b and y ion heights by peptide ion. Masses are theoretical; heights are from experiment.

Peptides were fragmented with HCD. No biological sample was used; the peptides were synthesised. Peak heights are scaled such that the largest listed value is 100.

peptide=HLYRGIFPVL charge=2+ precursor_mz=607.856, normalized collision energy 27
<pre>
132.1019	9 y1
231.1703	2 y2
251.1503	23 b2
328.2231	36 y3
370.7137	2 b6^2
414.2136	1 b3
444.2480	36 b7^2
475.2915	9 y4
492.7743	82 b8^2
542.3085	100 b9^2
570.3147	2 b4
740.4202	12 b6
801.4981	2 y7
887.4886	65 b7
964.5615	29 y8
1077.6455	13 y9
1083.6099	6 b9
</pre>

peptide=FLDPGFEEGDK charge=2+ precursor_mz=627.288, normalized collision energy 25
<pre>
261.1598	36 b2
319.1612	2 y3
376.1867	52 b3
439.6982	23 y8^2
448.2038	2 y4
497.2116	25 y9^2
577.2464	4 y5
724.3148	2 y6
781.3363	7 y7
878.3890	100 y8
993.4160	69 y9
1106.5000	5 y10
</pre>

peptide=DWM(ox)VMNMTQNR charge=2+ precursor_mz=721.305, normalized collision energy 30
<pre>
175.1190	19 y1
289.1619	6 y2
302.1135	26 b2
417.2205	6 y3
449.1489	51 b3
518.2681	21 y4
548.2173	7 b4
649.3086	11 y5
679.2578	6 b5
763.3516	55 y6
894.3920	100 y7
993.4604	67 y8
1140.4958	6 y9
</pre>

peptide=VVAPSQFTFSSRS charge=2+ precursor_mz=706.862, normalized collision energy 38
<pre>
199.1441	100 b2
262.1510	4 y2
270.1812	10 b3
349.1830	9 y3
436.2150	24 y4
572.2751	12 y10^2
583.2834	30 y5
607.7936	4 y11^2
684.3311	58 y6
831.3995	65 y7
959.4581	35 y8
1046.4901	69 y9
1143.5430	81 y10
1214.5801	39 y11
1313.6484	2 y12
</pre>

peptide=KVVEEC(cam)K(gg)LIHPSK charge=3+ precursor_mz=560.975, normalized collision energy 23
<pre>
147.1128	6 y1
228.1707	8 b2
234.1448	3 y2
234.6319	1 y4^2
327.2391	7 b3
331.1976	52 y3
347.7159	2 y6^2
456.2816	6 b4
468.2565	24 y4
468.7849	4 y7^2
494.2500	10 b7^2
548.8002	11 y8^2
550.7921	17 b8^2
581.3406	24 y5
585.3243	9 b5
607.3341	13 b9^2
613.3215	11 y9^2
675.8635	70 b10^2
677.8428	22 y10^2
694.4246	17 y6
724.3900	2 b11^2
727.3770	95 y11^2
745.3549	5 b6
767.9059	16 b12^2
776.9113	100 y12^2
936.5625	3 y7
1100.5769	2 b8
</pre>